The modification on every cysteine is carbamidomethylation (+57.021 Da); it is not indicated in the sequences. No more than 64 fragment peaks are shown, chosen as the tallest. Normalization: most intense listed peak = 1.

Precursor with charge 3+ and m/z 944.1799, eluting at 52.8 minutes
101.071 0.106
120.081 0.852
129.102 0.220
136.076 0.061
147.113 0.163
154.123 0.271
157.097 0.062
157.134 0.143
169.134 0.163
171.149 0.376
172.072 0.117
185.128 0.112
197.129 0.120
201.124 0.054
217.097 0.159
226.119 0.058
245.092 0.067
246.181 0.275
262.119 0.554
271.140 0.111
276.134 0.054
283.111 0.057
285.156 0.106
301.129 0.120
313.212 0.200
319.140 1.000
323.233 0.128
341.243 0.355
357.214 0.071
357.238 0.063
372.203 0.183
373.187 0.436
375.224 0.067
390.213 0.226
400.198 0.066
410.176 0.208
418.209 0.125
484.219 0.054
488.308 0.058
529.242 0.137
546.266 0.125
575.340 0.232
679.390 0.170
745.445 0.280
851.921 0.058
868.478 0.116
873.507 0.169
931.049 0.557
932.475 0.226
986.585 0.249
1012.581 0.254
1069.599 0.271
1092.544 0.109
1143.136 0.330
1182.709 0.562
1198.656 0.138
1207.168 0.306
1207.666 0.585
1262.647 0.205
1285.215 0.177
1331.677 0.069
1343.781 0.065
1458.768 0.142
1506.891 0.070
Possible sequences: {"FNGVQFNYPTRPNIPVLQGLSLEVK": "high"}
Chemical formula: C131H204N34O36; Error: +0.0 ppm; Explained intensity: 71%; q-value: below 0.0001; Protein: ATP-dependent translocase ABCB1 (Abcb1b, P06795); Residues the ladder does not order: F1-N2, P9-R11, P12-I14, P15-V16, G19-L20
Peak identities: 101.071 is immonium Q, 120.081 is immonium F, 129.102 is y1-H2O, 136.076 is immonium Y, 147.113 is y1, 157.097 is int. GV, 169.134 is int. PV-CO, 172.072 is int. NG, 197.129 is int. PV, 201.124 is int. LS, 245.092 is b2-NH3, 246.181 is y2, 262.119 is b2, 271.140 is int. NGV, 276.134 is int. QF, 285.156 is int. GVQ, 301.129 is b3-H2O, 319.140 is b3, 357.214 is y3-H2O, 375.224 is y3, 390.213 is a4, 400.198 is b4-H2O, 418.209 is b4, 488.308 is y4, 529.242 is b5-NH3, 546.266 is b5, 575.340 is y5, 679.390 is int. PTRPNI, 745.445 is y7, 873.507 is y8, 931.049 is y17^2+, 986.585 is y9, 1012.581 is y18^2+, 1069.599 is y19^2+, 1143.136 is y20^2+, 1182.709 is y11, 1198.656 is y21-NH3^2+, 1207.168 is y21^2+, 1207.666 is y21^2+ M+1, 1285.215 is y23^2+, 1506.891 is y14

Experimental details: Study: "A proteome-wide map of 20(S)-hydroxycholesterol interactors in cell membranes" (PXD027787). The material is from Mus musculus. Sample conditions: strain: NIH3T3; material: cell lysate; extract: biotinylated 20(S)-hydroxycholesterol probe pulldown. Digestion was done with trypsin. MS2 fragmentation method: HCD.